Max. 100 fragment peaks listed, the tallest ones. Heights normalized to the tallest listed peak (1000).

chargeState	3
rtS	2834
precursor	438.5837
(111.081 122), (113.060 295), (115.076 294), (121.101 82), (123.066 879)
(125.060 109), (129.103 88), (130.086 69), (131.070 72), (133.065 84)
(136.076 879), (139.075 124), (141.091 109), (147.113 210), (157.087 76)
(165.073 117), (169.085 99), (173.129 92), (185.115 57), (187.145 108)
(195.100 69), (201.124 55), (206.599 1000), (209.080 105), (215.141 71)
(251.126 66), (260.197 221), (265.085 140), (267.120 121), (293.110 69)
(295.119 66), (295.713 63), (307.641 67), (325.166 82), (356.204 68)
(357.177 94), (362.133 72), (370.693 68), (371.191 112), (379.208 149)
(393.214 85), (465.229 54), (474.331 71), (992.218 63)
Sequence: YESLAYLTLLK (99%)
Modified residues: none | Elemental formula: C63H100N12O18 | Monoisotopic mass: 1312.7279 Da | Precursor mass error: +1.1 ppm | Matched intensity: 26% | Bond coverage: 5 of 10 | Protein match: HTH-type sugar sensing transcriptional regulator TrmBL1 (trmBL1, Q8U4G4) | Residues the ladder does not order: Y1-E2, S3-L7
Fragment ions: 136.076 is Imm-Y, 260.197 is y2, 147.113 is y1, 187.145 is y3 2+, 129.103 is y1-H2O, 362.133 is b3-H2O, 474.331 is y4, 293.110 is b2, 130.086 is y1-NH3

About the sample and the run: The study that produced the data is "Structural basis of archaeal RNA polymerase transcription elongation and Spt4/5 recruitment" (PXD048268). Material from Pyrococcus furiosus was analysed. The sample: strain: HisOnly; material: His-tag affinity eluate from cell lysate; genotype: plasmid expressing 6xHis-tag only; treatment: pulldown bait: His-tag only (control); time: 12 hours growth; medium: half-strength SME with yeast extract, peptone, pyruvate; setting: 95 °C, anaerobic. The peptides result from digestion with trypsin. Mass spectrometer: Q Exactive HF.